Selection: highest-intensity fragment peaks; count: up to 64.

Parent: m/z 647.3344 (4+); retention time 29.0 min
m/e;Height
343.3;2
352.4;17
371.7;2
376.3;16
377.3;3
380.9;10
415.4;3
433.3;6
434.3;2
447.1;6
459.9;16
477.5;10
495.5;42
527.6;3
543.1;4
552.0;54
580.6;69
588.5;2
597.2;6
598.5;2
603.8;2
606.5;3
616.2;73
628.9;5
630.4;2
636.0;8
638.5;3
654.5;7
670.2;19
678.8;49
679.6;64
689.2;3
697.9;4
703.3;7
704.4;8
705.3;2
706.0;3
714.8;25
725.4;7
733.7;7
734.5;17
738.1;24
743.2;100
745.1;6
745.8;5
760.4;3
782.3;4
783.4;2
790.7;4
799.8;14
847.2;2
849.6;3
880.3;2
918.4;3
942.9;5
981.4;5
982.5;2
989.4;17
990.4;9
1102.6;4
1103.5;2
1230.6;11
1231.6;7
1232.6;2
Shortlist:
  (tmt)-EEETEAAIGAPPTATEGPETK(tmt) (prob. 99%)
Formula: C105[13C]8H182N24[15N]2O42
Precursor mass error: -1.1 ppm
Share of listed intensity explained: 70%
Source protein: Transcription intermediary factor 1-beta (TRIM28, Q13263)
Protein positions: 555-575
Annotation: y4++ (352.4), y1+ (376.3), y1+ 13C (377.3), y5++ (380.9), b6++ (459.9), y2+ (477.5), b7++ or y7++ (495.5), b8++ (552.0), b9++ (580.6), y3+ (606.5), b10++ (616.2), y10++ (630.4), y11-H2O++ or y11-NH3++ (670.2), y11++ (678.8), y4+ (703.3), y12++ (714.8), y13++ (743.2), y5+ (760.4), y14++ (799.8), b5+ (847.2), b15++ (849.6), b6+ (918.4), b7+ (989.4), b8+ (1102.6), b8+ 13C (1103.5), b10+ (1230.6), b10+ 13C (1231.6)

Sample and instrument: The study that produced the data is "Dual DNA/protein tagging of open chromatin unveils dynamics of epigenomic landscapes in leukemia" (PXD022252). This sample is of Homo sapiens origin. The sample: material: nuclear lysate; extract: streptavidin enrichment of biotin-tagged chromatin proteins. Digestion of the proteins employed trypsin. Instrument: LTQ Orbitrap, CID. Fragment m/z values are accurate only to about 0.5.